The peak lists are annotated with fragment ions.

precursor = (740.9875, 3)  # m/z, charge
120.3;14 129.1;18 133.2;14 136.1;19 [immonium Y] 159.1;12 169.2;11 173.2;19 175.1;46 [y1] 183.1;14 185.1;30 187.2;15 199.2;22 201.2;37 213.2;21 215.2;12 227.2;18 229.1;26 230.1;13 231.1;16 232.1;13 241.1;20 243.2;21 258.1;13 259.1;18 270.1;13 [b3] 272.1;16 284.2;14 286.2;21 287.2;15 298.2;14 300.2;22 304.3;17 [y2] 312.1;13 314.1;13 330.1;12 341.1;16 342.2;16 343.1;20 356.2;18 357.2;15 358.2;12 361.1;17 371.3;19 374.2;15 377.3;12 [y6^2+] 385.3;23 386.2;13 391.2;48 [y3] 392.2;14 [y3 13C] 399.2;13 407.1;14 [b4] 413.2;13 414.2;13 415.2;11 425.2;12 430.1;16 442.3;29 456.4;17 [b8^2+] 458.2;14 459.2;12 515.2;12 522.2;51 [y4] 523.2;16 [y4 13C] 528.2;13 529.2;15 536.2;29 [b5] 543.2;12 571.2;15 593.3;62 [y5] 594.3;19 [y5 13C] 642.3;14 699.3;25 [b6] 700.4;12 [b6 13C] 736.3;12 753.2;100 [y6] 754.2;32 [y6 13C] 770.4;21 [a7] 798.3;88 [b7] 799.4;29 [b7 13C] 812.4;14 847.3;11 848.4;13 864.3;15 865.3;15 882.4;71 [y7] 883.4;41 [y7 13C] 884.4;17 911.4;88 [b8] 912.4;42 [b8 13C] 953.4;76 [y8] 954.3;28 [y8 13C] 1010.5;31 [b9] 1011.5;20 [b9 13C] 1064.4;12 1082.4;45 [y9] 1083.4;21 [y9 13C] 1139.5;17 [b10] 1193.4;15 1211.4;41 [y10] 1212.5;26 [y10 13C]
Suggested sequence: GPDHEYVLVEEAEC[+57.0215]AMSER
Chance of being right: 99%
Mods: carbamidomethylation on C14; Chemical formula: C92H141N25O35S2; Calculated mass: 2219.9463 Da; Intensity explained: 54%; Bond coverage: 16 of 18; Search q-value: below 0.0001; Protein match: tRNA-splicing endonuclease subunit Sen2 (TSEN2, Q8NCE0); Residues: 252-270; Taxon: Homo sapiens; Measured neutral mass: 2219.941 Da

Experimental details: The sample comes from Homo sapiens. Sample conditions: run type: fraction series; strain: HCCLM3; material: cultured cells; health: hepatocellular carcinoma; medium: DMEM with 10% fetal bovine serum; extract: whole-cell lysate tryptic peptides, high-pH reversed-phase fractionated; fraction: 1. Proteolysis: trypsin. Tandem mass spectra were obtained on Q Exactive HF by means of HCD fragmentation. Low-resolution MS/MS; allow 0.5 m/z on fragment masses.